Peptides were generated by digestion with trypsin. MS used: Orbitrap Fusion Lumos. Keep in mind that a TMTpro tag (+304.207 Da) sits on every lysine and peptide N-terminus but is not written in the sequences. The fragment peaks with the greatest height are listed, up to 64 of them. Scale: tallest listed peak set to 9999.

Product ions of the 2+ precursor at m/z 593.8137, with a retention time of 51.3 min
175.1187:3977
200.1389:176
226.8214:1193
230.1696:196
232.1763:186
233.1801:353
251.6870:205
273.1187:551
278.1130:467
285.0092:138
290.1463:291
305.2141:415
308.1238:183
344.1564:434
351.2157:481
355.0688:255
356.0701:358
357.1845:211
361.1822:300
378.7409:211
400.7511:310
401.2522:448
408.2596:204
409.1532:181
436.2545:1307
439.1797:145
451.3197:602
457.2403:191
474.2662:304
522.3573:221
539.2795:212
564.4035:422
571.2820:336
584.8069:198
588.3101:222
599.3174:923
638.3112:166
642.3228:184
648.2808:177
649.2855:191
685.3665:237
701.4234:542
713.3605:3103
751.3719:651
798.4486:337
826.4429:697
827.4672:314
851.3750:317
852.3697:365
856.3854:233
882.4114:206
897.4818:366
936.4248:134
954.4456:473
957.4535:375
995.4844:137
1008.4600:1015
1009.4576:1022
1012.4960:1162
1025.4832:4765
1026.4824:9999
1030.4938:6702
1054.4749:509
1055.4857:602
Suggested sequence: MYNIADR
P(correct): 99%
Modified residues: only the fixed ones | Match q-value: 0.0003 | Neutral mass: 1185.613 Da | Order taken from the database: none
Marked peaks: 175.1187 [y1], 273.1187 [y2-NH3], 290.1463 [y2], 305.2141 [intact tag], 344.1564 [y3-NH3], 361.1822 [y3], 408.2596 [a1], 436.2545 [b1], 457.2403 [y4-NH3], 474.2662 [y4], 571.2820 [y5-NH3], 584.8069 [p-H2O(2+)], 588.3101 [y5], 599.3174 [b2], 685.3665 [a3], 713.3605 [b3], 751.3719 [y6], 798.4486 [a4], 826.4429 [b4], 897.4818 [b5], 995.4844 [b6-NH3]